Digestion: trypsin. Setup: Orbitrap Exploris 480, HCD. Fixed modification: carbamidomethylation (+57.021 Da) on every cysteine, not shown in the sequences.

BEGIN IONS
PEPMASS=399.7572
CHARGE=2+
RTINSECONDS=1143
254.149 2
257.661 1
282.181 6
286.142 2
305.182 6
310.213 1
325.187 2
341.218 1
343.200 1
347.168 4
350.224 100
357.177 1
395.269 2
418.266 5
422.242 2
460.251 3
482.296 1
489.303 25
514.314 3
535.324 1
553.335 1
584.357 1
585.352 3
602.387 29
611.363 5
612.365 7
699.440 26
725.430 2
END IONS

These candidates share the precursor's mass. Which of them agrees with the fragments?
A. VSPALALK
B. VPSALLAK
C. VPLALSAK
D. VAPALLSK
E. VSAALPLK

Candidate C, VPLALSAK. Number of matched b and y ions: 2 for A, 3 for B, 7 for C, 2 for D and 2 for E.

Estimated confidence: secure
Annotation: 282.181 internal PLA, 305.182 y3, 310.213 b3, 341.218 y7-H2O^2, 343.200 internal ALSA, 350.224 y7^2, 395.269 internal PLAL, 418.266 y4, 482.296 internal PLALS, 489.303 y5, 553.335 internal PLALSA, 602.387 y6, 699.440 y7